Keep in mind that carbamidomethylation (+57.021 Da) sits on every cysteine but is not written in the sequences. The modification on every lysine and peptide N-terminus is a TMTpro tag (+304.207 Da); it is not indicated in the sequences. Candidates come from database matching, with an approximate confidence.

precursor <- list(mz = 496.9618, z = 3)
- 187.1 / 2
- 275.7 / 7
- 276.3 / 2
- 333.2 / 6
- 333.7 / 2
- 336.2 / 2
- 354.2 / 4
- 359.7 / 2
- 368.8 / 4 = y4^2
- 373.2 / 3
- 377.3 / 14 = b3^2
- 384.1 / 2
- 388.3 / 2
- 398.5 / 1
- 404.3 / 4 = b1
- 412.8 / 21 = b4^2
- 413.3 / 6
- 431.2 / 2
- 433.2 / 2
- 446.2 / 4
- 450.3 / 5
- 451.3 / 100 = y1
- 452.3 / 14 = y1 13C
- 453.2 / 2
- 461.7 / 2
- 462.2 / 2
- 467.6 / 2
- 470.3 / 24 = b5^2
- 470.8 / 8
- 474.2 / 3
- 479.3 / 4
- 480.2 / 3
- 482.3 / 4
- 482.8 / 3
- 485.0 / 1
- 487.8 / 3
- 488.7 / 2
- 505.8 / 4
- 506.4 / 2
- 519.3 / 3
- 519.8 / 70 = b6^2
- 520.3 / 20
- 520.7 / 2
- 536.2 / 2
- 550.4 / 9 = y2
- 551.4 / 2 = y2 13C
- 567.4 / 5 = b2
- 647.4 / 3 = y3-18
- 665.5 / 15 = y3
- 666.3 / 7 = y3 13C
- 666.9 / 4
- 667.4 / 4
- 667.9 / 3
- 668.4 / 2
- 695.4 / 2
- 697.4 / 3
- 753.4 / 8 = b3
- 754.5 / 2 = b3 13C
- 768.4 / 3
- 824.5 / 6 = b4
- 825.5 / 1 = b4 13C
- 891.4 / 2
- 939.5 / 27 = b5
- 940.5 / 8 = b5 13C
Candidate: VYWADVK
Conf.: secure
Modified residues: only the fixed ones | Calculated monoisotopic mass: 1487.8633 Da | Precursor mass error: +0.2 ppm | Explained intensity: 71% | Bond coverage: 6 of 6 | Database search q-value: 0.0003 | Source protein: Putative secreted solute-binding protein (KY5_6176, A0A291QI87) | Species: Streptomyces formicae | Neutral mass: 1487.864 Da | Order not fixed by the main ion series: none

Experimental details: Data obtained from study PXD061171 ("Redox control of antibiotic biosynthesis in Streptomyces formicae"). Sample organism: Streptomyces formicae. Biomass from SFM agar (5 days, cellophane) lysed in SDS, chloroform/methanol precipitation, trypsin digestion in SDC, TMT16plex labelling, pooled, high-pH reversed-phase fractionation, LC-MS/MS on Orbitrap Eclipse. Recorded for this sample: material: whole-cell biomass; medium: SFM agar; time: 5 days growth. Proteins were digested with trypsin. Fragment spectra were generated by CID and measured on Orbitrap Eclipse. The fragment scans are low resolution (about ±0.5 m/z).